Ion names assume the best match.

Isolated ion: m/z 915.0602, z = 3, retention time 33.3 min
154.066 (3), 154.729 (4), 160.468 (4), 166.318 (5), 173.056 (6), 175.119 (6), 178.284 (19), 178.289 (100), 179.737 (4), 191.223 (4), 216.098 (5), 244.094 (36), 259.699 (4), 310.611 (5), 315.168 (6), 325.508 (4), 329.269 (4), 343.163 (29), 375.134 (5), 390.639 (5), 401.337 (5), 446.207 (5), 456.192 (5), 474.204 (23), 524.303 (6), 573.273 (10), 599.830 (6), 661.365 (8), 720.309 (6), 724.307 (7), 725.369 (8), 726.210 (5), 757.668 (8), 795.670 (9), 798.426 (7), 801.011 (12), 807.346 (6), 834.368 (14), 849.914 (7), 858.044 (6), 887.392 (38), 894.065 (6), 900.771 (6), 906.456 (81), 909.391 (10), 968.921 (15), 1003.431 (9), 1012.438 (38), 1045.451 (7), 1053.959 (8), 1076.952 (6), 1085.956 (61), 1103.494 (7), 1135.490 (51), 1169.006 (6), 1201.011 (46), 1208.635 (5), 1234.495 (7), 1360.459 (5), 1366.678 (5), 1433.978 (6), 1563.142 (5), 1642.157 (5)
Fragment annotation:
  173.056 b2
  175.119 y1
  216.098 a3
  244.094 b3
  315.168 a4
  343.163 b4
  446.207 a5
  456.192 b5-H2O
  474.204 b5
  573.273 b6
  661.365 y6
  720.309 b7
  798.426 y7
  807.346 b8
  887.392 y16++
  909.391 prec-NH3+++
  968.921 y17++
  1003.431 y18-H2O++
  1012.438 y18++
  1053.959 y19-CH4SO++
  1076.952 y19-H2O++
  1085.956 y19++
  1103.494 y20-CH4SO++
  1135.490 y20++
  1169.006 y21-CH4SO++
  1201.011 y21++
Candidate: DGAVMVM(ox)SYGNSEEDSQEHTGSQLR
P(correct): 0.90
Runners-up: none close
Modified residues: oxidation on M7
Elemental formula: C109H171N33O46S2
Monoisotopic mass: 2742.1497 Da
Explained intensity: 53%
Bonds covered: 11 of 24
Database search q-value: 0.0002
Neutral mass: 2742.159 Da
Residues the ladder does not order: D1-G2, G10-E18, T20-L24

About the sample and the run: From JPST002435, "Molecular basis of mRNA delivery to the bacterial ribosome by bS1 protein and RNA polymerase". This sample is of Escherichia coli origin. Recorded for this sample: fraction: peptide SEC fraction 8. The enzyme used for digestion was trypsin. Spectra were recorded on Orbitrap Fusion Lumos using HCD fragmentation.